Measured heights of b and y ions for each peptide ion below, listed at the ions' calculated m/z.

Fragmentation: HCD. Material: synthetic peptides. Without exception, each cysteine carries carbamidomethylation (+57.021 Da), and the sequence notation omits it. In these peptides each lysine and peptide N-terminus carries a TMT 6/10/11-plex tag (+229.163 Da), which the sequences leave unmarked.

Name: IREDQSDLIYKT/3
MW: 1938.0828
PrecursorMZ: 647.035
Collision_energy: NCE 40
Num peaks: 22
120.066 1 y1
250.181 3 b2²⁺
314.703 3 b3²⁺
343.254 3 b1
372.216 60 b4²⁺
436.245 4 b5²⁺
477.323 22 y2
479.761 5 b6²⁺
537.275 100 b7²⁺
593.817 16 b8²⁺
640.387 36 y3
650.359 7 b9²⁺
731.891 1 b10²⁺
743.425 8 b4
753.471 10 y4
866.555 6 y5
981.582 1 y6
1073.542 16 b7
1186.627 5 b8
1196.672 1 y8
1299.711 2 b9
1462.774 1 b10

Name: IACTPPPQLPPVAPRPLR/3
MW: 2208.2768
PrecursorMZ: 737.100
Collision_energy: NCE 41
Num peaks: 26
175.119 22 y1
319.708 2 y5²⁺
343.254 26 b1
355.227 3 y6²⁺
385.256 8 y3
404.761 1 y7²⁺
414.291 25 b2
453.288 17 y8²⁺
501.814 37 y9²⁺
558.356 2 y10²⁺
574.322 42 b3
622.385 3 y11²⁺
638.410 5 y5
670.912 5 y12²⁺
675.370 100 b4
709.447 2 y6
719.438 7 y13²⁺
767.964 5 y14²⁺
772.422 2 b5
808.515 2 y7
905.568 11 y8
934.022 2 y17²⁺
1002.621 22 y9
1094.587 4 b8
1115.705 4 y10
1340.816 2 y12

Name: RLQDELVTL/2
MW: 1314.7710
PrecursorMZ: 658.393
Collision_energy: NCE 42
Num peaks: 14
132.102 8 y1
233.150 20 y2
371.724 66 b4²⁺
386.271 5 b1
436.245 100 b5²⁺
492.787 36 b6²⁺
499.355 2 b2
542.322 9 b7²⁺
592.845 1 b8²⁺
627.414 2 b3
742.441 22 b4
871.484 30 b5
984.568 15 b6
1083.636 2 b7